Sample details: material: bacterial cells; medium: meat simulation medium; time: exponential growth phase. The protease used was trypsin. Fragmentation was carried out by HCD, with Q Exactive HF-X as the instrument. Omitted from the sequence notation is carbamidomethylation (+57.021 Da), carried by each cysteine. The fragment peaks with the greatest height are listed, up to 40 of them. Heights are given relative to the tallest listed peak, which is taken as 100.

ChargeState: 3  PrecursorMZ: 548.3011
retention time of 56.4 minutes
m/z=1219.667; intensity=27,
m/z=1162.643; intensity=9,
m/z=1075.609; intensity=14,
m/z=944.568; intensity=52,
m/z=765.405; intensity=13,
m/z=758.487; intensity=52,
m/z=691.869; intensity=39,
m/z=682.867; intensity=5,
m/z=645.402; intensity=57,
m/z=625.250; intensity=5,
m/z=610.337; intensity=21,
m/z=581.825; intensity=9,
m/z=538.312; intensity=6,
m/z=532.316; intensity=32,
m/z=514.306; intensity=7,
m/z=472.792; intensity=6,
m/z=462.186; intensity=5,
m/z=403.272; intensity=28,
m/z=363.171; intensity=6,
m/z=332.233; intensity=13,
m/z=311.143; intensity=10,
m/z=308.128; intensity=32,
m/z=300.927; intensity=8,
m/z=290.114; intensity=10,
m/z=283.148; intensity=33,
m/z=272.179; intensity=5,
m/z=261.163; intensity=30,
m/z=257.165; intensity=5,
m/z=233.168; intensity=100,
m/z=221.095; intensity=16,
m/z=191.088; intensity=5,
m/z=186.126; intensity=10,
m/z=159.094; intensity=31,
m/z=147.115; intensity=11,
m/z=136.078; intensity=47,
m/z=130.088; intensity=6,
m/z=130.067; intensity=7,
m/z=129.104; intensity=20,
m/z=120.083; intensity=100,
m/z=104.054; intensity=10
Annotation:
y1 +K 147.115
y3 +GK 332.233
y4 +A 403.272
y5 +E 532.316
y6 +L 645.402
y7 +L 758.487
y8 +W 944.568
y8^2 472.792
y9 +M 1075.609
y9^2 538.312
y10 +S 1162.643
y10^2 581.825
y11 +G 1219.667
y11^2 610.337
y12^2 +Y 691.869
y13^2 +F 765.405
b2 +IF 261.163
y1-H2O 129.104
y1-NH3 130.088
y5-H2O 514.306
y12-H2O^2 682.867
a2 233.168
internal-GK 186.126
internal-YG 221.095
internal-AGK 257.165
internal-FY-CO 283.148
internal-YGS 308.128
internal-FY 311.143
internal-GSMW 462.186
imm M 104.054
imm F 120.083
imm Y 136.078
imm W 159.094
Suggested sequence: IFYGSMWLLEAGKK
Conf.: 0.99
Other contenders: none close
Calculated monoisotopic mass: 1641.8589 Da; Precursor mass error: +13.7 ppm; From protein: NADH:ubiquinone reductase (non-electrogenic) (RAK27_12665, A0AAW9KBH1); Position in protein: 432-445; Protein's organism: Carnobacterium maltaromaticum